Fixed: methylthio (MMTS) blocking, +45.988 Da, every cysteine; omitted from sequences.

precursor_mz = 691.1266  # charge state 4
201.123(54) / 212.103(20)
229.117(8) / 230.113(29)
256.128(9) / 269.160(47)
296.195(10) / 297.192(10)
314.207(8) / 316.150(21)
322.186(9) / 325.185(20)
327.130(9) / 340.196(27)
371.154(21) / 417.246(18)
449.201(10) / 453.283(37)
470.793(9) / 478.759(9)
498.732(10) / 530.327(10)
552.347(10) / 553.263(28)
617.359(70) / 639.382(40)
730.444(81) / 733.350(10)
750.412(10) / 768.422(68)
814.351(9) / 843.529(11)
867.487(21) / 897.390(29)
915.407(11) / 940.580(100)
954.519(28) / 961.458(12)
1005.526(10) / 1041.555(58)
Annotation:
417.246: y3 +IER
530.327: y4 +L
617.359: y5 +S
730.444: y6 +L
843.529: y7 +L
940.580: y8 +P
470.793: y8++
230.113: b3 +AAS
212.103: b3-H2O
325.185: b4-H2O
296.195: internal SIL-H2O
314.207: internal SIL
316.150: internal LSD
Top candidate: AASILSDIVHNWKEEQPLLSLIER
Confidence in the match: fairly high
Other candidates: none
Modifications: none; Theoretical neutral mass: 2760.4810 Da; Error: -1.4 ppm; Explained intensity: 40%; Backbone bonds with an ion: 7 of 23; From protein: Proteasome activator BLM10 (BLM10, P43583); Position in protein: 2010-2033; Organism: Saccharomyces cerevisiae; Residues the ladder does not order: A1-S3, I4-Q16, I22-R24

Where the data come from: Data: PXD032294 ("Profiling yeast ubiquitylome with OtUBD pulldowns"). The sample originates from Saccharomyces cerevisiae. The sample: material: whole cell lysate, affinity pulldown eluate; medium: YPD; time: mid-exponential phase. Proteins were cut into peptides with trypsin. Note that the instrument was Q Exactive.